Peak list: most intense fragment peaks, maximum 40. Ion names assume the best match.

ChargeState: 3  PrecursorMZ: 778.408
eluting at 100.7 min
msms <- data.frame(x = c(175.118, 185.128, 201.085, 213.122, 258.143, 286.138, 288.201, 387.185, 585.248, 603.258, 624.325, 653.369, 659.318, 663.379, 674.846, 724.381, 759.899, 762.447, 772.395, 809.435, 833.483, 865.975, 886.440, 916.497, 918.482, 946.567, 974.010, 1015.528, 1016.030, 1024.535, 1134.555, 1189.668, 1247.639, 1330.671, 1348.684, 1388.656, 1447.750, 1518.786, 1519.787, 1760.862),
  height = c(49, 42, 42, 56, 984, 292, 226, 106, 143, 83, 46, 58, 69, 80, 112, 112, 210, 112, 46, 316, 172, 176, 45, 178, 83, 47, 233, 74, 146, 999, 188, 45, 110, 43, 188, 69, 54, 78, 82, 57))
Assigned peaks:
y1 175.118
a2 258.143
b2 286.138
y2 288.201
b3 387.185
b5-H2O 585.248
b5 603.258
y11²⁺ 624.325
y5 653.369
y12²⁺ 674.846
y13²⁺ 724.381
y14²⁺ 759.899
precursor-H2O³⁺ 772.395
y15²⁺ 809.435
y16²⁺ 865.975
b8 886.440
y17²⁺ 916.497
y8 918.482
y18²⁺ 974.010
y19-H2O²⁺ 1015.528
y19-NH3²⁺ 1016.030
y19²⁺ 1024.535
y10 1134.555
y11 1247.639
y12-H2O 1330.671
y12 1348.684
y13 1447.750
y14 1518.786
y14 isotope 1519.787
Top hit: [Carbamidomethyl]-DITDTLVAVTISEGAHHLDLR [65%]; else D[Carbamidomethyl]ITDTLVAVTISEGAHHLDLR [5%]
Measured neutral mass: 2332.202 Da

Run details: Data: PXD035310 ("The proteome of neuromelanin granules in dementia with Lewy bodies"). This one is from Homo sapiens. The protease here was trypsin. For these measurements the instrument was Orbitrap Fusion Lumos and fragmentation was done by HCD.